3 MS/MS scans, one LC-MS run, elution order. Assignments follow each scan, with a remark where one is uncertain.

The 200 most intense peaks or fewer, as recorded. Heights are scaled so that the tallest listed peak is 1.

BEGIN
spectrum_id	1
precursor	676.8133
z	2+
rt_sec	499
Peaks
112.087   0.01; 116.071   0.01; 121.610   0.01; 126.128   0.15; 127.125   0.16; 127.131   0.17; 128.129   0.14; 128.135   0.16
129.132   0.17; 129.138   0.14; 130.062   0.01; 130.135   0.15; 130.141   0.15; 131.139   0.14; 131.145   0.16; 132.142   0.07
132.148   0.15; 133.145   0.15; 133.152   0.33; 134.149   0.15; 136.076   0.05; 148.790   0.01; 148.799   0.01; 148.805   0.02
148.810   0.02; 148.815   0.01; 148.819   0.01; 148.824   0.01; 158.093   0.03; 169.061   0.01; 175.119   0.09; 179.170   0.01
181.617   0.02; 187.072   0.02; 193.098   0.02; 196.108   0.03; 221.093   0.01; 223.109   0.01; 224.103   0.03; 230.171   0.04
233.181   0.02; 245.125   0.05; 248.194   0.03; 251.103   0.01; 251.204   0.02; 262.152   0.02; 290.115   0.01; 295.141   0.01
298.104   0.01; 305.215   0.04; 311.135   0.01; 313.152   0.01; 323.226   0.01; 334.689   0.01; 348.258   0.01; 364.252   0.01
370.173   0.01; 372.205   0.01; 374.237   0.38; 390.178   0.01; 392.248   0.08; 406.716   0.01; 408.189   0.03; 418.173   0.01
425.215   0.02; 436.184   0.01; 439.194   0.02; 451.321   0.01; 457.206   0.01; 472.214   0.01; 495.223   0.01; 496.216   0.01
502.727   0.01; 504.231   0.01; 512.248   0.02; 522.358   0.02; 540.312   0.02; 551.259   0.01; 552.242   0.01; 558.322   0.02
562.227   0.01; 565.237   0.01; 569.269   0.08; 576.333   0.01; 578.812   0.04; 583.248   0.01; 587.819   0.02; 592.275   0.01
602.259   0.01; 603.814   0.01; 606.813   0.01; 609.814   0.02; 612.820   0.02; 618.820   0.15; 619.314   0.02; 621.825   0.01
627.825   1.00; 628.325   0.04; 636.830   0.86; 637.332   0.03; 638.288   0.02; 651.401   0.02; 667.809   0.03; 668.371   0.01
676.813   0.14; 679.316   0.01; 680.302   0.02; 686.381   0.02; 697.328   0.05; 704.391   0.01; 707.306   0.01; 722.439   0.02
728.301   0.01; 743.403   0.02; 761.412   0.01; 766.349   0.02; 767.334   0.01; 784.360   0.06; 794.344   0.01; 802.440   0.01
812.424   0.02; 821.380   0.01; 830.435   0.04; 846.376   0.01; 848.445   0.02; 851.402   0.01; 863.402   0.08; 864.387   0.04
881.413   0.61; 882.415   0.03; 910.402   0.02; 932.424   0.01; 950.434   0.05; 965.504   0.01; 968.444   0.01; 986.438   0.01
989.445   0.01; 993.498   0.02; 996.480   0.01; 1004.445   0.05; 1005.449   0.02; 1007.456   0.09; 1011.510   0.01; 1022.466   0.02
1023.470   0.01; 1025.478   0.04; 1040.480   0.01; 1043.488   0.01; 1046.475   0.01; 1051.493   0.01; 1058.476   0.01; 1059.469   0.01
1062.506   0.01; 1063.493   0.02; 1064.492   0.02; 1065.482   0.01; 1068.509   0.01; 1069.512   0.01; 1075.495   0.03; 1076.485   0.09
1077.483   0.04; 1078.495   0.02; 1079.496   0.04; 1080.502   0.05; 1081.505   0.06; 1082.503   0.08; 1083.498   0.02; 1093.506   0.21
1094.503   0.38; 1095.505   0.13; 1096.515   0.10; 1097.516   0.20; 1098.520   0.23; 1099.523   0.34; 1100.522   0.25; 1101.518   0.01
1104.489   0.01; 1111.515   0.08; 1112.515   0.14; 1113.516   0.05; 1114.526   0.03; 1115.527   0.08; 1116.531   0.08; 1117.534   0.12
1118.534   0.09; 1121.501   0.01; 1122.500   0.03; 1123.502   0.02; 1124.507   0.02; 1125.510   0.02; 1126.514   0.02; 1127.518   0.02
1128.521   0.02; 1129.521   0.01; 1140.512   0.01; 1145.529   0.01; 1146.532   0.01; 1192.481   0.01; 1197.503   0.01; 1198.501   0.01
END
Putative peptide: [+304.2071]-S[+79.9663]PSQGSYSR, probability 99%
Calculated monoisotopic mass: 1351.6094 Da
Source protein: Pleckstrin homology domain-containing family A member 6 (Plekha6, Q7TQG1)
Identified fragments: imm. R-NH3 = 112.09; tag reporter = 126.13; tag reporter = 127.13; tag reporter = 127.13; tag reporter = 128.13; tag reporter = 128.14; tag reporter = 129.13; tag reporter = 129.14; tag reporter = 130.14; tag reporter = 130.14; tag reporter = 131.14; tag reporter = 131.15; tag reporter = 132.14; tag reporter = 132.15; tag reporter = 133.15; tag reporter = 133.15; tag reporter = 134.15; imm. Y = 136.08; y1-NH3 = 158.09; y1 = 175.12; y2-NH3 = 245.13; y2 = 262.15; int. PSQ-H2O = 295.14; tag ion = 305.22; int. PSQ = 313.15; int. PSQG = 370.17; y3-NH3 = 408.19; y3 = 425.22; int. QGSY = 436.18; int. PSQGS = 457.21; b1 = 472.21; y4-NH3 = 495.22; y4 = 512.25; b2-H2O = 551.26; y5-NH3 = 552.24; b3-H3PO4 = 558.32; b2 = 569.27; precursor-H3PO4²⁺ = 627.83; precursor-H3PO4²⁺ iso1 = 628.33; b3-H2O = 638.29; precursor-H2O²⁺ = 667.81; precursor²⁺ = 676.81; y6-H2O = 679.32; y6-NH3 = 680.30; b4-H3PO4 = 686.38; y6 = 697.33; b5-H3PO4 = 743.40; b4-H2O = 766.35; b4-NH3 = 767.33; b4 = 784.36; b6-H3PO4 = 830.44; y8-H2O = 863.40; y8-NH3 = 864.39; y8 = 881.41; y8 iso1 = 882.42; b6-H2O = 910.40; b7-H3PO4 = 993.50

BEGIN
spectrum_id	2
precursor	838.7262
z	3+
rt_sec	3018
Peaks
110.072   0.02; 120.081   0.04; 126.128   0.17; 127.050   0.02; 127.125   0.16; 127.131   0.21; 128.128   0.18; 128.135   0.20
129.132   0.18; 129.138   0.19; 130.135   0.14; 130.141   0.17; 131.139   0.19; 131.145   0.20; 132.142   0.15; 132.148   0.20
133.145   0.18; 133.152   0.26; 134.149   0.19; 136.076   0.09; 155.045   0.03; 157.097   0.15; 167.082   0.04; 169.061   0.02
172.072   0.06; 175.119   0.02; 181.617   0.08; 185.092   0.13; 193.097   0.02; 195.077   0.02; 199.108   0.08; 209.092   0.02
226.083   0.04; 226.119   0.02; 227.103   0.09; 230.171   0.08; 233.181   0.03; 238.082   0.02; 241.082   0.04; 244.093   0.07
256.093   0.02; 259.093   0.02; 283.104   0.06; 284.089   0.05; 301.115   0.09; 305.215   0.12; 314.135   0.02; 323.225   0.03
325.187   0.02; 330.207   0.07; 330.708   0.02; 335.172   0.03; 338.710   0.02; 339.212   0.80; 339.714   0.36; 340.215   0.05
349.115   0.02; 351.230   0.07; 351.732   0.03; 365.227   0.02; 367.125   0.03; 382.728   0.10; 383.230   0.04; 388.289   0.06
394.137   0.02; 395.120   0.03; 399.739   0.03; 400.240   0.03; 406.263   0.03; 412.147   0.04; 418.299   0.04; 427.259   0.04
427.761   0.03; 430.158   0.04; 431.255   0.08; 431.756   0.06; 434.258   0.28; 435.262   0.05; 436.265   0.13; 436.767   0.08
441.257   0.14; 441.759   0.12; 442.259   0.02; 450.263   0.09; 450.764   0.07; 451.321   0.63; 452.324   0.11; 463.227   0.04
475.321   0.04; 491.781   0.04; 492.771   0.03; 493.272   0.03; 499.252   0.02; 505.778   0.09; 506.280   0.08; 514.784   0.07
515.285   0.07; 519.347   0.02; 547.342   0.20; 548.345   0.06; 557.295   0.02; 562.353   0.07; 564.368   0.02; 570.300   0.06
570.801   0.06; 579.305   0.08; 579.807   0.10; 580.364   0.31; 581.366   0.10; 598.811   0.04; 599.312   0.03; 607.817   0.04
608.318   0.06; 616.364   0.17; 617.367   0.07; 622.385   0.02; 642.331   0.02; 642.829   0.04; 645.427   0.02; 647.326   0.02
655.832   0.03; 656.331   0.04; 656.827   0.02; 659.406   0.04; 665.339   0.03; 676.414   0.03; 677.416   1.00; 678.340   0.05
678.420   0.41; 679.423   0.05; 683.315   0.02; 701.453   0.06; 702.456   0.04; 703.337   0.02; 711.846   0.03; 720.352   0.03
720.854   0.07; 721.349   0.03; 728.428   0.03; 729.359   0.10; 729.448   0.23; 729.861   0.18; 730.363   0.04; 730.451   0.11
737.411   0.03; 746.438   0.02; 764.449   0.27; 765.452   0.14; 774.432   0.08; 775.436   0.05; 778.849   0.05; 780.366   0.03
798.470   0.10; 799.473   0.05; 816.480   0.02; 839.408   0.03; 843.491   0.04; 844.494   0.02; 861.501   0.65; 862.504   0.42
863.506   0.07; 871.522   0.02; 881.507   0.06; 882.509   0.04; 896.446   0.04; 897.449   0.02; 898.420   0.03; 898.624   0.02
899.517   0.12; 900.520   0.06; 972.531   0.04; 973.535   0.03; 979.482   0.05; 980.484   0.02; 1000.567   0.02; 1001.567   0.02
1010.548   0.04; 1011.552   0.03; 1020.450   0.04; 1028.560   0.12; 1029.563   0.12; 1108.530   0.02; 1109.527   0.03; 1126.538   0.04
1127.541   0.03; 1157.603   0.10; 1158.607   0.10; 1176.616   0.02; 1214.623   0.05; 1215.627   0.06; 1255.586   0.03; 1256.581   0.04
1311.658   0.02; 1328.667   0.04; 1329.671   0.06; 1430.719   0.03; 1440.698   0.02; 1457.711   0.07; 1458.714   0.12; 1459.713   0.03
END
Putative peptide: [+304.2071]-ELS[+79.9663]LS[+79.9663]TEEGNEPSPEK[+304.2071], probability 75% / [+304.2071]-ELS[+79.9663]LST[+79.9663]EEGNEPSPEK[+304.2071], probability 20%
The site of the modification is ambiguous.
Source protein: Transcription factor HIVEP2 (Hivep2, Q3UHF7)
Identified fragments, assuming the first: tag reporter = 126.13; tag reporter = 127.13; tag reporter = 127.13; tag reporter = 128.13; tag reporter = 128.14; tag reporter = 129.13; tag reporter = 129.14; tag reporter = 130.14; tag reporter = 130.14; tag reporter = 131.14; tag reporter = 131.15; tag reporter = 132.14; tag reporter = 132.15; tag reporter = 133.15; tag reporter = 133.15; tag reporter = 134.15; int. PS-CO = 157.10; int. PS-H2O = 167.08; int. GN = 172.07; int. PS = 185.09; int. EP-CO = 199.11; int. EP-H2O = 209.09; int. NE-H2O = 226.08; int. EP = 227.10; int. EE-H2O = 241.08; int. NE = 244.09; int. EE = 259.09; int. EGN-H2O = 283.10; int. EGN = 301.12; tag ion = 305.22; int. EPS = 314.14; y3-H2O²⁺ = 330.21; y3-H2O²⁺ iso1 = 330.71; y3²⁺ = 339.21; y3²⁺ iso1 = 339.71; y3²⁺ iso2 = 340.22; y4²⁺ = 382.73; y4²⁺ iso1 = 383.23; a1 = 406.26; int. EEGN = 430.16; y5²⁺ = 431.26; y5²⁺ iso1 = 431.76; b1 = 434.26; b1 iso1 = 435.26; y1 = 451.32; y1 iso1 = 452.32; a2 = 519.35; b2 = 547.34; b2 iso1 = 548.35; y2-H2O = 562.35; y2 = 580.36; y2 iso1 = 581.37; b3-H3PO4 = 616.36; b3-H3PO4 iso1 = 617.37; y3-H2O = 659.41; y3 = 677.42; y3 iso1 = 678.42; y3 iso2 = 679.42; b4-H3PO4 = 729.45; b4-H3PO4 iso1 = 730.45; y4-H2O = 746.44; y4 = 764.45; y4 iso1 = 765.45; y5-H2O = 843.49; y5-H2O iso1 = 844.49; y5 = 861.50; y5 iso1 = 862.50; y5 iso2 = 863.51; b5-H3PO4 = 896.45; b5-H3PO4 iso1 = 897.45; y6-H2O = 972.53; y6-H2O iso1 = 973.54; b7-H3PO4 = 1126.54; b7-H3PO4 iso1 = 1127.54; b8-H3PO4 = 1255.59; b8-H3PO4 iso1 = 1256.58

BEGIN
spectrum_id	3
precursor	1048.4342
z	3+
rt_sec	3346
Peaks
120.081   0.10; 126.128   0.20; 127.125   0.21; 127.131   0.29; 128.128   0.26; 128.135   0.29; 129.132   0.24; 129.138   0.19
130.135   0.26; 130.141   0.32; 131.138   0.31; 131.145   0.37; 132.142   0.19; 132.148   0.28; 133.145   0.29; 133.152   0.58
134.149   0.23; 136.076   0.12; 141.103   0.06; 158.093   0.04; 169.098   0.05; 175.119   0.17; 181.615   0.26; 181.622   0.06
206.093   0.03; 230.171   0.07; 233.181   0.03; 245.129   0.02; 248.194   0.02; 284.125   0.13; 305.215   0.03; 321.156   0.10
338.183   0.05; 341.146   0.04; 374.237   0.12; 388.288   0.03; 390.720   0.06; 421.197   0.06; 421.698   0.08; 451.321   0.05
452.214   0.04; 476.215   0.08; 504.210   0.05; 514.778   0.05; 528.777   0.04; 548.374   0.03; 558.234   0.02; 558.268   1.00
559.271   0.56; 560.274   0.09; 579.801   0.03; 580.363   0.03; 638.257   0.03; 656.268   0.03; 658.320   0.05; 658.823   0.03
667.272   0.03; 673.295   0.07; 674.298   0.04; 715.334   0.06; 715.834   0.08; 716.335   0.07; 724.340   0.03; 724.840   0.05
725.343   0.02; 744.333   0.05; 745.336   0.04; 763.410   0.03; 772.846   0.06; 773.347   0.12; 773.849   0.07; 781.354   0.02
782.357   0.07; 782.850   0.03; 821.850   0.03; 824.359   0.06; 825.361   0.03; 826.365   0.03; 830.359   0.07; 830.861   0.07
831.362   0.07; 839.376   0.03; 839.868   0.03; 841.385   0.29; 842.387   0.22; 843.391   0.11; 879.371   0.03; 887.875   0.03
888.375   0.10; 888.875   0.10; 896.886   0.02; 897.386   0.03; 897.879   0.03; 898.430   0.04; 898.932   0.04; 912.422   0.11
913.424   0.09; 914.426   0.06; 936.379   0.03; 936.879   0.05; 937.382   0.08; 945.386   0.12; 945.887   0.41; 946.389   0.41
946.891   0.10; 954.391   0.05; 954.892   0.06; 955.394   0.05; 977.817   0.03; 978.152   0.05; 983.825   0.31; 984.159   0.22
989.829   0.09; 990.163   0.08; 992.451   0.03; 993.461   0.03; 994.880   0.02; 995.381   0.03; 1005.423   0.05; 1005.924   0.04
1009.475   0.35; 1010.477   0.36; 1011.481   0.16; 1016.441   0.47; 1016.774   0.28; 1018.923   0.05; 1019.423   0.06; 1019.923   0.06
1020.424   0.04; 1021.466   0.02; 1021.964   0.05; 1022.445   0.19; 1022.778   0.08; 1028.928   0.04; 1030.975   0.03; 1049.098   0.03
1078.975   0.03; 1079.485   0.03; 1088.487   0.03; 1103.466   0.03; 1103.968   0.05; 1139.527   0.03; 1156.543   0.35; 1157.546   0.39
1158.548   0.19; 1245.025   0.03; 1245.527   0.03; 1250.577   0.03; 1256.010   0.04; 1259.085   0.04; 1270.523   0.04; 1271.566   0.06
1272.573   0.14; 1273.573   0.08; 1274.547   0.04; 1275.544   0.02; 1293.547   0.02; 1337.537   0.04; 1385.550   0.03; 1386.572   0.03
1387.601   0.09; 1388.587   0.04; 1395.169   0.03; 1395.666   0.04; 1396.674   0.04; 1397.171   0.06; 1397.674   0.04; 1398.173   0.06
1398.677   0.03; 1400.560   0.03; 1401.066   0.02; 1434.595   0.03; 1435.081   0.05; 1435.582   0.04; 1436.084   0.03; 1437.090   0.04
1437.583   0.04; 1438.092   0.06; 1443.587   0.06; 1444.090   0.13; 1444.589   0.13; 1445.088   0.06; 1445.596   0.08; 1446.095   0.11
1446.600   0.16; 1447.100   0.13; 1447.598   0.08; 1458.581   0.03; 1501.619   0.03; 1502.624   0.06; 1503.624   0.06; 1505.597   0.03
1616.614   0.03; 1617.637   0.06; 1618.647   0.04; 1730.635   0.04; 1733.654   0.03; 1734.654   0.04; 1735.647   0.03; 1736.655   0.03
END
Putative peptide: [+304.2071]-S[+79.9663]YSRFEEEDDDDDFPAPADGYYR, probability 80% / [+304.2071]-SYS[+79.9663]RFEEEDDDDDFPAPADGYYR, probability 20%
The site of the modification is ambiguous.
Source protein: Synaptic vesicle glycoprotein 2A (Sv2a, Q9JIS5)
Identified fragments, assuming the first: imm. F = 120.08; tag reporter = 126.13; tag reporter = 127.13; tag reporter = 127.13; tag reporter = 128.13; tag reporter = 128.14; tag reporter = 129.13; tag reporter = 129.14; tag reporter = 130.14; tag reporter = 130.14; tag reporter = 131.14; tag reporter = 131.15; tag reporter = 132.14; tag reporter = 132.15; tag reporter = 133.15; tag reporter = 133.15; tag reporter = 134.15; imm. Y = 136.08; y1-NH3 = 158.09; y1 = 175.12; int. PAD = 284.13; tag ion = 305.22; y2-NH3 = 321.16; y2 = 338.18; int. PADG = 341.15; b4-H3PO4²⁺ = 390.72; y7²⁺ = 421.20; int. PAPAD = 452.21; int. PADGY = 504.21; b6-H3PO4²⁺ = 528.78; y4 = 558.27; y4 iso1 = 559.27; y4 iso2 = 560.27; y5-NH3 = 656.27; int. PADGYY = 667.27; y5 = 673.30; y5 iso1 = 674.30; b9-H3PO4²⁺ = 715.33; b9-H3PO4²⁺ iso1 = 715.83; b9-H3PO4²⁺ iso2 = 716.34; y6 = 744.33; y6 iso1 = 745.34; b10-H3PO4²⁺ = 772.85; b10-H3PO4²⁺ iso1 = 773.35; b10-H3PO4²⁺ iso2 = 773.85; y7-NH3 = 824.36; y7-NH3 iso1 = 825.36; b11-H3PO4²⁺ = 830.36; b11-H3PO4²⁺ iso1 = 830.86; b11-H3PO4²⁺ iso2 = 831.36; y7 = 841.39; y7 iso1 = 842.39; y7 iso2 = 843.39; b12-H3PO4²⁺ = 887.88; y8 = 912.42; y8 iso1 = 913.42; y8 iso2 = 914.43; b13-H3PO4²⁺ = 945.39; y9-NH3 = 992.45; y9-NH3 iso1 = 993.46; y9 = 1009.48; y9 iso1 = 1010.48; y9 iso2 = 1011.48; b14-H3PO4²⁺ = 1018.92; b14-H3PO4²⁺ iso1 = 1019.42; b14-H3PO4²⁺ iso2 = 1019.92; b14-H3PO4²⁺ iso3 = 1020.42; y10-NH3 = 1139.53; y10 = 1156.54; y10 iso1 = 1157.55; y10 iso2 = 1158.55; y11 = 1271.57; y13 = 1501.62

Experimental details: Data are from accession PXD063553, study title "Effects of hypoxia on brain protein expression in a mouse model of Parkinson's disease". The analysed material came from Mus musculus. The study tests whether chronic continuous hypoxia (11% oxygen) prevents neurodegeneration in a mouse Parkinson's disease model made by intrastriatal injection of alpha-synuclein preformed fibrils, with alpha-synuclein monomer as the control. Substantia nigra proteomes and phosphoproteomes from four groups (monomer or fibril injection, each under normoxia or hypoxia) were quantified by TMTpro multiplexing. The sample: strain: C57BL/6J; material: substantia nigra; extract: phosphopeptide enrichment (Fe-NTA); method: TMTpro multiplex, Orbitrap LC-MS/MS; mixed conditions: alpha-synuclein monomer or preformed fibril injection, normoxia (21% oxygen) or hypoxia (11% oxygen). Enzymatic digestion was performed using trypsin. The method of fragmentation was HCD.